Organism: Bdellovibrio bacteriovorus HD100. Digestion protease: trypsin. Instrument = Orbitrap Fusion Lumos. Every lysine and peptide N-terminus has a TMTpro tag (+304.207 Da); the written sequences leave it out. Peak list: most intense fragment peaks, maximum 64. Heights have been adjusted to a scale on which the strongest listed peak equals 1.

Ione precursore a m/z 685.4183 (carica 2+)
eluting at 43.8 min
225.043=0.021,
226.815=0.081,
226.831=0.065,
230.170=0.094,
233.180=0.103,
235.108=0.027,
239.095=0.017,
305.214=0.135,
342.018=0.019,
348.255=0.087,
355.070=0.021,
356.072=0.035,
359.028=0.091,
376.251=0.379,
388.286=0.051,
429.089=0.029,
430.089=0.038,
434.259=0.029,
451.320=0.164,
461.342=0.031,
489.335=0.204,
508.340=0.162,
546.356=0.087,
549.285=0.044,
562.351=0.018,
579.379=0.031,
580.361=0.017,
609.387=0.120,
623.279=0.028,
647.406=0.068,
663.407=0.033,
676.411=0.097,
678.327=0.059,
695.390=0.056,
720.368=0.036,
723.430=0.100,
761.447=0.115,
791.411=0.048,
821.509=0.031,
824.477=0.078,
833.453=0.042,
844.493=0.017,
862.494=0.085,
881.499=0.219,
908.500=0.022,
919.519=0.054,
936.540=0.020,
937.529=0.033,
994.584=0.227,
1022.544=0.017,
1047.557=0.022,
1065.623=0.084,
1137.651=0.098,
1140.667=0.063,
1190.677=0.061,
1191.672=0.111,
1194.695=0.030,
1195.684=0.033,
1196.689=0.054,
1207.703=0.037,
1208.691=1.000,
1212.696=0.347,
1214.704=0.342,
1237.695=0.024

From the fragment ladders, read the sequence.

With m/z 685.4183 and charge 2+, the precursor has a neutral mass of 1368.822 Da.

The y ions, taken from the C-terminus, build up from water plus a proton (19.018):
y1 451.320: +432.302 = K(+304.21)
y2 508.340: +57.020 = G
y3 609.387: +101.047 = T
y4 723.430: +114.043 = N
y5 824.477: +101.047 = T
y6 881.499: +57.022 = G
y7 994.584: +113.085 = L/I
Difference between MH+ and the last y ion: 375.25 = A with the terminal +304.21

With a proton (1.007) as the starting point, the b ladder from the N-terminus reads:
b1 376.251: +375.244 = A with the terminal +304.21
b2 489.335: +113.084 = L/I
b3 546.356: +57.021 = G
b4 647.406: +101.050 = T
b5 761.447: +114.041 = N
b6 862.494: +101.047 = T
b7 919.519: +57.025 = G
Delta (MH+ - H2O - last b): 432.30 = K(+304.21)

The peptide that matches is ALGTNTGK, with a calculated mass of 1368.822 Da. The mass differences alone cannot distinguish L from I.

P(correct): 99%
Peak identities: 305.21: cleaved tag | 348.26: a1 | 376.25: b1 | 451.32: y1 | 461.34: a2 | 489.34: b2 | 508.34: y2 | 546.36: b3 | 609.39: y3 | 647.41: b4 | 676.41: parent-18^2 | 723.43: y4 | 761.45: b5 | 824.48: y5 | 862.49: b6 | 881.50: y6 | 919.52: b7 | 994.58: y7